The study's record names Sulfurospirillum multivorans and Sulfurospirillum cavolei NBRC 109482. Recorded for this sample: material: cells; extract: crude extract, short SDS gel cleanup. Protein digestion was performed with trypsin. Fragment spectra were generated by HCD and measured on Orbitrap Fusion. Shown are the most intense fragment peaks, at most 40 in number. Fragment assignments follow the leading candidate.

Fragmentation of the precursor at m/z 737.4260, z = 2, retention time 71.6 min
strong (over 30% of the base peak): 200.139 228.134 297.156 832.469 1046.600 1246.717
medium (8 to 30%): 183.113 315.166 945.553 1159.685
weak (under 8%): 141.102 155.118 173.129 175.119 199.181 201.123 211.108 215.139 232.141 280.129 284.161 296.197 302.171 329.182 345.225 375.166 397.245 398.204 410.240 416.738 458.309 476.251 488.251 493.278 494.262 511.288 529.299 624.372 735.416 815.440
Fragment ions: 175.119 -> y1 | 232.141 -> y2 | 345.225 -> y3 | 458.309 -> y4 | 735.416 -> y6 | 832.469 -> y7 | 416.738 -> y7++ | 945.553 -> y8 | 1046.600 -> y9 | 1159.685 -> y10 | 1246.717 -> y11 | 228.134 -> b2 | 315.166 -> b3 | 529.299 -> b5 | 815.440 -> y7-NH3 | 211.108 -> b2-NH3 | 297.156 -> b3-H2O | 410.240 -> b4-H2O | 511.288 -> b5-H2O | 624.372 -> b6-H2O | 200.139 -> a2 | 173.129 -> IS-CO internal | 183.113 -> IS-H2O internal | 201.123 -> IS internal | 215.139 -> IT internal | 284.161 -> SIT-H2O internal | 302.171 -> SIT internal | 375.166 -> PNY internal | 488.251 -> LPNY internal
Call: NISITLPNYLIGR
Assignment confidence: firm
Chemical formula: C67H112N18O19
Monoisotopic mass: 1472.8351 Da
Error: +1.6 ppm
Backbone bonds with an ion: 10 of 12
From protein: Uncharacterized protein (SMUL_1877, A0AA86AP04)
Taxon: Sulfurospirillum multivorans
Observed mass: 1472.837 Da